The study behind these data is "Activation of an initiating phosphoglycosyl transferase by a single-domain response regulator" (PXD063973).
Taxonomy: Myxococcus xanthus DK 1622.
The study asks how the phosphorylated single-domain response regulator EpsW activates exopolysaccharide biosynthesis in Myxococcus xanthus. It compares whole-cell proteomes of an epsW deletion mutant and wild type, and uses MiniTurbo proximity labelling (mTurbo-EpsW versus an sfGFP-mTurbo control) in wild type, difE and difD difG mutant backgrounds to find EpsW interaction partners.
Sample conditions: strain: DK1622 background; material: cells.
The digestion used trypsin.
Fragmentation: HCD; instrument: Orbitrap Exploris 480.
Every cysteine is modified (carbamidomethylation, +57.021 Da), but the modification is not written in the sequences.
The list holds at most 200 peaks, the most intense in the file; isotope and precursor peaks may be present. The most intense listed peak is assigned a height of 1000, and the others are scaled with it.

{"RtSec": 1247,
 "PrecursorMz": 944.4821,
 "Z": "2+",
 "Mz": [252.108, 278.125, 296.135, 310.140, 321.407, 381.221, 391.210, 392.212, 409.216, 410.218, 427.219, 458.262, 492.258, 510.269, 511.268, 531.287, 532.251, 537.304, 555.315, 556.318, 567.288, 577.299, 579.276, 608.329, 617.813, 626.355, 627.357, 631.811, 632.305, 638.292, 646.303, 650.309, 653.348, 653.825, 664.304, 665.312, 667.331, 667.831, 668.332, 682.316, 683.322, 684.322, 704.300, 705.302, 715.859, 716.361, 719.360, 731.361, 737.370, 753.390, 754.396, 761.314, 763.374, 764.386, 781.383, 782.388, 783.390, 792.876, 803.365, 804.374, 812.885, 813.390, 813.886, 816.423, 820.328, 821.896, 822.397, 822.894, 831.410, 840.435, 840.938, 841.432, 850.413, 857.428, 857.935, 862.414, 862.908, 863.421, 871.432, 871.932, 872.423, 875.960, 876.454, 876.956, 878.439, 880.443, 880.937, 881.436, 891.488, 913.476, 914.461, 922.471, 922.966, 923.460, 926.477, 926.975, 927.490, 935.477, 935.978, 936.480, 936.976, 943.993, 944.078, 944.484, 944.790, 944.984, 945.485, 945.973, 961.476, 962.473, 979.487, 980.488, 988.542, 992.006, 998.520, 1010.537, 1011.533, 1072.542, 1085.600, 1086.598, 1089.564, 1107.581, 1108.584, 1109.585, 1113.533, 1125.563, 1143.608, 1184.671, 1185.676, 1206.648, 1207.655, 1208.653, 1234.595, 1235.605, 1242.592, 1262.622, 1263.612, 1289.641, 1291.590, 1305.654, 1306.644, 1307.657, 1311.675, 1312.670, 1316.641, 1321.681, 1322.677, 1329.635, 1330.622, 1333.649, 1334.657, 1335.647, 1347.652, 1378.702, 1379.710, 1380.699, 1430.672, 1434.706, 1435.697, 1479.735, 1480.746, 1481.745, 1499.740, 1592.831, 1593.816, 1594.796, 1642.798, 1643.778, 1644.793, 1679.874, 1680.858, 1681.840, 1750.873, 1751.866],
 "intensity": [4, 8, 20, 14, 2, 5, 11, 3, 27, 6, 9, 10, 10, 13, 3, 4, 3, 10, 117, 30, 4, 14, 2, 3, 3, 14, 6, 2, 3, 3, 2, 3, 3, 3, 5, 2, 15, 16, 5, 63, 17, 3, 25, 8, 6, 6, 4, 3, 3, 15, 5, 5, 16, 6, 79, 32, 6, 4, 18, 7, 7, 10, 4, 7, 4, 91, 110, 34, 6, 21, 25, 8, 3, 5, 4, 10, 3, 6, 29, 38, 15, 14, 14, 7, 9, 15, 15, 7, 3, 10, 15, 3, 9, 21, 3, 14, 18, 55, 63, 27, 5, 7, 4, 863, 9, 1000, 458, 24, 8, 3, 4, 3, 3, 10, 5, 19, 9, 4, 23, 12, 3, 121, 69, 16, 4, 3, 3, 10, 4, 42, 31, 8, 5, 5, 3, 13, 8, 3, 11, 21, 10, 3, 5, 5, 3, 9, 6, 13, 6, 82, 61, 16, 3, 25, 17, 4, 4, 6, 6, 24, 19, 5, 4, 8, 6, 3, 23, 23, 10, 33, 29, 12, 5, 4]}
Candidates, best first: no peptide assigned
Measured neutral mass: 1886.950 Da